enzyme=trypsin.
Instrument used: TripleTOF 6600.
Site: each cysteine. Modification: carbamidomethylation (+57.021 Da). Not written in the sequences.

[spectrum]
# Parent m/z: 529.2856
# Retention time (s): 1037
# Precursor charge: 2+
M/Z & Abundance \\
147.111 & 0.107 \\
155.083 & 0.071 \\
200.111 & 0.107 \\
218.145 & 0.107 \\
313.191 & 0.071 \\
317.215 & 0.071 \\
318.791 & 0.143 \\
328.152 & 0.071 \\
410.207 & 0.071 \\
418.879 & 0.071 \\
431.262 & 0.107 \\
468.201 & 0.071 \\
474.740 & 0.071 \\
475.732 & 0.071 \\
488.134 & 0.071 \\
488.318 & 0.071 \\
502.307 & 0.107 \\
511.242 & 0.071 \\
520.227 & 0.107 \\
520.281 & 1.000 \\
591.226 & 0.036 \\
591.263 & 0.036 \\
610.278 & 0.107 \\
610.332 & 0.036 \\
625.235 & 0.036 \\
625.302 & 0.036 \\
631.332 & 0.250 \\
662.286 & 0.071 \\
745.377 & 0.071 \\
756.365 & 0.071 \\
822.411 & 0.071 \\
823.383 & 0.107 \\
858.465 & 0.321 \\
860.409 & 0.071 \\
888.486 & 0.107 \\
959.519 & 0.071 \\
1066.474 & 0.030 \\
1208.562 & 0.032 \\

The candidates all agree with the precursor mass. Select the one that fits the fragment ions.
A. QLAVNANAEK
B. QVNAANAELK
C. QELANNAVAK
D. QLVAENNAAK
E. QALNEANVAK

E
Matched b and y ions per candidate: 3 for A, 1 for B, 3 for C, 1 for D and 8 for E.

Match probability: 99%
Peak labels: y1 147.111; y2 218.145; b3 313.191; y3 317.215; b4-17 410.207; y4 431.262; y5 502.307; parent-18^2+ 520.281; b6-17 610.278; y6 631.332; y7 745.377; b8-18 822.411; b8-17 823.383; y8 858.465